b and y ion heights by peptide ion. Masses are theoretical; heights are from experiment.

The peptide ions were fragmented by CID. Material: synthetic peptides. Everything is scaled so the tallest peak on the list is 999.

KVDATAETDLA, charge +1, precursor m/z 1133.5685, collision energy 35
1044.521|999 (b10)
1005.474|14 (y10)
931.437|685 (b9)
906.405|9 (y9)
816.410|149 (b8)
791.378|22 (y8)
720.341|9 (y7)
715.362|167 (b7)
619.293|5 (y6)
586.320|71 (b6)
548.256|2 (y5)
515.282|32 (b5)
419.214|2 (y4)
414.235|13 (b4)
343.198|6 (b3)
318.166|1 (y3)

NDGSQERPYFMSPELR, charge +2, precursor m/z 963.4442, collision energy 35
1751.769|21 (b15)
1639.790|42 (y13)
1638.685|90 (b14)
1552.758|1 (y12)
1509.643|2 (b13)
1424.699|1 (y11)
1412.590|24 (b12)
1325.558|17 (b11)
1295.656|5 (y10)
1194.517|10 (b10)
1139.555|124 (y9)
1047.449|7 (b9)
1042.503|8 (y8)
906.423|18 (y15 2+)
884.386|5 (b8)
879.439|18 (y7)
876.388|4 (b15 2+)
848.909|999 (y14 2+)
820.398|11 (y13 2+)
787.333|28 (b7)
776.882|5 (y12 2+)
732.371|16 (y6)
712.853|7 (y11 2+)
663.283|1 (b11 2+)
648.332|63 (y10 2+)
631.232|5 (b6)
601.330|18 (y5)
597.762|2 (b10 2+)
570.281|2 (y9 2+)
524.228|1 (b9 2+)
521.755|1 (y8 2+)
514.298|14 (y4)
502.189|1 (b5)
417.246|2 (y3)
374.131|2 (b4)
288.203|32 (y2)
287.099|1 (b3)

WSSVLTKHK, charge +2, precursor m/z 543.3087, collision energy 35
939.505|149 (b8)
899.531|372 (y8)
812.499|999 (y7)
802.446|413 (b7)
725.467|310 (y6)
674.351|86 (b6)
626.398|719 (y5)
573.303|103 (b5)
513.314|488 (y4)
460.219|149 (b4)
450.269|277 (y8 2+)
412.267|119 (y3)
406.753|417 (y7 2+)
363.237|7 (y6 2+)
361.151|74 (b3)
313.703|31 (y5 2+)
284.172|408 (y2)
274.119|271 (b2)
257.161|204 (y4 2+)

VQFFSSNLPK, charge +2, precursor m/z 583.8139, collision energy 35
1067.552|4 (y9)
1020.515|8 (b9)
939.493|999 (y8)
923.462|125 (b8)
810.378|10 (b7)
792.425|240 (y7)
696.335|6 (b6)
645.357|113 (y6)
609.303|12 (b5)
558.325|41 (y5)
534.280|48 (y9 2+)
522.271|41 (b4)
471.293|16 (y4)
470.250|13 (y8 2+)
396.716|4 (y7 2+)
375.203|109 (b3)
357.250|26 (y3)
244.166|121 (y2)
228.134|246 (b2)